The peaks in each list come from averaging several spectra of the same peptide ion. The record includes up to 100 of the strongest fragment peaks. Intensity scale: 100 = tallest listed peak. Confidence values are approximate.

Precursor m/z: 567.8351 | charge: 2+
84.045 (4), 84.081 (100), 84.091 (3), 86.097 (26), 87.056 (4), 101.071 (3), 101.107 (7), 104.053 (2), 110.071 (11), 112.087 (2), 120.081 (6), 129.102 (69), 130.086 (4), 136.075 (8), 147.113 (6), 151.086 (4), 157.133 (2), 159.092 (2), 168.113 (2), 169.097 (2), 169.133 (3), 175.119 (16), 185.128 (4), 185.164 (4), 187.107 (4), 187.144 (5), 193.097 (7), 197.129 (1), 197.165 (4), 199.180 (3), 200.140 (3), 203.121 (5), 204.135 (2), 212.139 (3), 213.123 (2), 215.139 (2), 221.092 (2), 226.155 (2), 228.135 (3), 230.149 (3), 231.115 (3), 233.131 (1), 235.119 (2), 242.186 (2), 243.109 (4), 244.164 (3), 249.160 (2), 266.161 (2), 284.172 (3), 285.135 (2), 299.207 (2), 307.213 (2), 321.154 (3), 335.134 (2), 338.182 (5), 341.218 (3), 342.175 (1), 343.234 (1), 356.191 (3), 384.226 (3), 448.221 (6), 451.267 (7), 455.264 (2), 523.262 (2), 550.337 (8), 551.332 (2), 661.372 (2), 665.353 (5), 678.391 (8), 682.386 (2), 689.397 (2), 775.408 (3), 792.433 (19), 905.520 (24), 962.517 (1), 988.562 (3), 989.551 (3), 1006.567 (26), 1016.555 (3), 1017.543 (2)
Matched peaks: 175.119 = y1, 338.182 = y2, 451.267 = y3, 550.337 = y4, 678.391 = y5, 792.433 = y6, 905.520 = y7, 1006.567 = y8, 230.149 = b2, 343.234 = b3, 321.154 = y2-NH3, 661.372 = y5-NH3, 775.408 = y6-NH3, 988.562 = y8-H2O, 212.139 = b2-H2O, 213.123 = b2-NH3, 101.107 = a1, 341.218 = int(QVL), 342.175 = int(NQV), 356.191 = int(LNQ), 455.264 = int(LNQV), 84.045 = imm(Q-NH3), 84.081 = imm(K-NH3), 86.097 = imm(L/I), 87.056 = imm(N), 101.071 = imm(Q), 112.087 = imm(R-NH3), 136.075 = imm(Y), 551.332 = y4 isotope, 989.551 = y8-H2O isotope
Peptide call: KTLNQVLYR, probability 99%
Modifications: none | Molecular formula: C51H87N15O14 | Taxon: Mus musculus | Order not fixed by the main ion series: none

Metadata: The material is from Mus musculus. Fragmentation | HCD.